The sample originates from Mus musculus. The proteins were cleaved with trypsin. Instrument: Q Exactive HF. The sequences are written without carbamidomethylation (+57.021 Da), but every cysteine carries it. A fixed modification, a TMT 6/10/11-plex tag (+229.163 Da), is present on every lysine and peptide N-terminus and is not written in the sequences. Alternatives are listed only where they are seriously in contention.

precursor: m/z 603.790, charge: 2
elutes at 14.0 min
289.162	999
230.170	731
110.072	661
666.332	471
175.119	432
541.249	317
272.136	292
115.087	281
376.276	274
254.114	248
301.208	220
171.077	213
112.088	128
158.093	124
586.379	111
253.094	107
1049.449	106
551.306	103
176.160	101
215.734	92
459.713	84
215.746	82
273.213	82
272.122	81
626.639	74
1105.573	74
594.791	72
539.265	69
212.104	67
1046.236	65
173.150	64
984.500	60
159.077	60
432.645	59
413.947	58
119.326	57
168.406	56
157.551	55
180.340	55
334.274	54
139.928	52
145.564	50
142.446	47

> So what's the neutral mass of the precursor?
Using (m/z − 1.00728) × 2, the mass is 1205.565 Da.

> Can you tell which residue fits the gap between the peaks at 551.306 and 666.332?
Delta = 115.026; match: aspartate (D) (residue mass 115.027).

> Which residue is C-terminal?
It is arginine (R).

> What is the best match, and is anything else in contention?
AYSDHDNR
ID confidence: highly likely, 95%

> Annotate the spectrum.
y1	175.119
y2	289.162
y4	541.249
b1	301.208
b3	551.306
b4	666.332
b6 2+	459.713
y1-NH3	158.093
y2-NH3	272.136
a1	273.213
int DH	253.094
immonium H	110.072
immonium R-NH3	112.088
intact tag	230.170

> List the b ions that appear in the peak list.
b1, b3, b4 and b6.

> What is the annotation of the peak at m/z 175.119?
Peak m/z 175.119 -> y1: the last residue (R), charge 1+.